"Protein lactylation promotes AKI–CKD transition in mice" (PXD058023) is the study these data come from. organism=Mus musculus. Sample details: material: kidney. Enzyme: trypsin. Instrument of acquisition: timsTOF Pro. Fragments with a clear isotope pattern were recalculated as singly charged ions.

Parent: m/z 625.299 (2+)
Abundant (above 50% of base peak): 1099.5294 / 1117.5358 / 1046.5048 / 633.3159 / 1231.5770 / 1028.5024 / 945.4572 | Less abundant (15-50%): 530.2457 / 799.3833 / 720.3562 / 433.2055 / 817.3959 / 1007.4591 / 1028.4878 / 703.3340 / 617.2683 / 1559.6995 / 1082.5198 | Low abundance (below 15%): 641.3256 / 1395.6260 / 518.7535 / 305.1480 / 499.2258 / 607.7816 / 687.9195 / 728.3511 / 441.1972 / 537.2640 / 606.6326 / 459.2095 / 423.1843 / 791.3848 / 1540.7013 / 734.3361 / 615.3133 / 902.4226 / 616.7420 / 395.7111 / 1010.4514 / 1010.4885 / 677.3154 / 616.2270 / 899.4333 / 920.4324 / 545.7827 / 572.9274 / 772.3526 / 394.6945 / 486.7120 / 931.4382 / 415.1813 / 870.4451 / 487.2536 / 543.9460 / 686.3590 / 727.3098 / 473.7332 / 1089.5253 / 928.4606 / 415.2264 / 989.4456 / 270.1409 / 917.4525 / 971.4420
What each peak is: 305.15: y3, 433.21: y4, 441.20: b4-H2O, 459.21: b4, 487.25: ASK(lac)Q internal, 530.25: b5, 615.31: y5-H2O, 617.27: b6, 633.32: y5, 703.33: y6-NH3, 720.36: y6, 791.38: y7, 799.38: b7-H2O, 817.40: b7, 902.42: y8-H2O, 917.45: a8, 920.43: y8, 945.46: b8, 989.45: y9-H2O, 1007.46: y9, 1028.49: b9-H2O, 1046.50: b9, 1099.53: b10-H2O, 1117.54: b10
Peptide: ELSEASK(lac)QTAN, highly likely
Elemental formula: C50H84N14O23; Theoretical neutral mass: 1248.5834 Da; Intensity explained: 59%; Backbone bonds with an ion: 9 of 10; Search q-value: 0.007; Species: Mus musculus; Measured neutral mass: 1248.583 Da; Order not shown by the fragments: E1-L2